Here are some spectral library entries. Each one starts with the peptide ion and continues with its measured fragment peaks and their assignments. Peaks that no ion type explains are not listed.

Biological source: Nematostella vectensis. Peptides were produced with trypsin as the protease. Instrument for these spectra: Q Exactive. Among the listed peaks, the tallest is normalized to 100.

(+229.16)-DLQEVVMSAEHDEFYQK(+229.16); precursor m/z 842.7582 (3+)
102.055	8	Imm-E
104.053	17	Imm-M
110.071	92	Imm-H
120.080	3	Imm-F
136.075	3	Imm-Y
159.076	3	SA internal
230.169	38	tag ion
249.097	5	EH-H2O internal
253.092	25	HD internal
267.108	8	EH internal
345.196	18	b1
364.123	10	EHD-H2O internal
376.274	41	y1
382.134	13	EHD internal
430.285	3	a2
486.322	3	y2-H2O
487.304	5	y2-NH3
504.332	33	y2
529.201	4	HDEF internal
586.337	20	b3
667.394	45	y3
687.385	5	a4
715.379	70	b4
786.450	8	a5
814.450	100	b5
913.515	63	b6
925.493	7	y5-H2O
943.504	28	y5
1044.555	19	b7
1058.531	37	y6
1113.576	8	b8-H2O
1131.587	10	b8
1184.614	10	b9-H2O
1195.589	31	y7
1202.624	6	b9
1306.624	3	y8-H2O
1324.632	6	y8
1331.665	18	b10
1395.671	4	y9
1468.725	7	b11
1482.700	7	y10
1565.739	3	b12-H2O
1583.751	25	b12
1613.737	5	y11
1684.807	3	a13
1712.793	19	b13
1831.864	3	a14
1859.862	5	b14
Match confidence: near certain

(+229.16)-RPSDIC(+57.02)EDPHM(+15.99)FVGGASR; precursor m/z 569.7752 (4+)
102.055	2	Imm-E
110.071	39	Imm-H
112.087	1	Imm-R-NH3
120.080	2	Imm-F
133.043	5	Imm-C(cam)
158.092	3	y1-NH3
175.119	7	y1
207.123	13	PH-CO internal
235.118	38	PH internal
245.124	4	y2-NH3
285.100	2	HM(+15.99) internal
290.079	2	C(+57.02)E internal
382.153	3	PHM(+15.99) internal
386.270	3	b1
390.208	2	y4
405.106	4	C(+57.02)ED internal
430.203	2	y5-NH3
447.229	18	y5
546.297	12	y6
668.353	8	b4-NH3
685.380	33	b4
693.365	21	y7
776.401	30	y8-CH4SO
781.438	4	b5-NH3
798.463	4	b5
840.399	8	y8
913.461	15	y9-CH4SO
930.499	6	a6
958.494	8	b6
977.458	11	y9
1010.513	8	y10-CH4SO
1059.543	9	a7
1074.511	7	y10
1087.537	11	b7
1184.552	5	b8-H2O
1202.562	100	b8
1299.614	10	b9
1408.680	8	a10
1436.673	5	b10
1519.711	2	b11-CH4SO
1583.711	1	b11
Match confidence: near certain

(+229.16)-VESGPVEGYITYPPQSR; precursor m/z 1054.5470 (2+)
112.087	5	Imm-R-NH3
136.075	16	Imm-Y
175.119	24	y1
230.169	100	tag ion
301.243	25	a1
323.170	6	PPQ internal
329.237	29	b1
430.285	8	a2
458.279	30	b2
487.259	5	y4
545.313	14	b3
567.286	26	y5-NH3
584.313	47	y5
602.333	15	b4
747.376	6	y6
770.454	7	a6
798.448	9	b6
848.420	11	y7
927.488	7	b7
1147.576	11	b9
1181.587	12	y10
1506.738	8	y13
1563.755	5	y14
1650.797	6	y15
1779.820	5	y16
Match confidence: near certain

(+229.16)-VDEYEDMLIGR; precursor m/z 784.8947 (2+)
102.055	8	Imm-E
104.053	26	Imm-M
112.087	12	Imm-R-NH3
136.075	29	Imm-Y
157.108	6	y1-H2O
158.092	20	y1-NH3
175.118	58	y1
215.113	14	y2-NH3
230.169	84	tag ion
232.140	18	y2
245.076	9	DE internal
245.131	10	ML internal
265.118	6	EY-CO internal
293.112	14	EY internal
301.242	26	a1
328.197	12	y3-NH3
329.237	23	b1
345.223	9	y3
360.157	5	DML internal
408.141	6	DEY internal
444.264	52	b2
458.308	11	y4
573.305	24	b3
589.347	100	y5
704.374	15	y6
736.369	15	b4
775.885	5	prec-H2O²⁺
865.412	14	b5
980.437	98	b6
996.478	24	y8
1111.478	49	b7
1125.520	35	y9
1224.562	29	b8
1240.549	27	y10
1337.637	7	b9
Match confidence: near certain

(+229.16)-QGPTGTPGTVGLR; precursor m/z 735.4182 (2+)
112.087	8	Imm-R-NH3
143.117	7	GL-CO internal
155.081	5	GP internal
158.092	18	y1-NH3
171.112	5	GL internal
175.119	56	y1
230.170	100	tag ion
238.118	11	GPT-H2O internal
256.129	10	GPT internal
271.176	6	y2-NH3
328.197	14	y3-NH3
330.233	51	a1
345.224	7	y3
355.195	5	PGTV internal
358.228	90	b1
387.254	4	a2
415.249	35	b2
427.266	5	y4-NH3
444.292	6	y4
585.355	4	a4
613.348	10	b4
670.371	13	b5
682.387	11	y7-NH3
699.413	34	y7
743.423	16	a6
753.407	6	b6-H2O
771.417	53	b6
800.460	5	y8
857.481	13	y9
925.490	7	b8
958.526	5	y10
1008.530	5	b9-H2O
1026.539	13	b9
1055.582	31	y11
1094.593	5	y12-H2O
1095.575	4	y12-NH3
1112.604	88	y12
1125.607	7	b10
1182.629	11	b11
Match confidence: near certain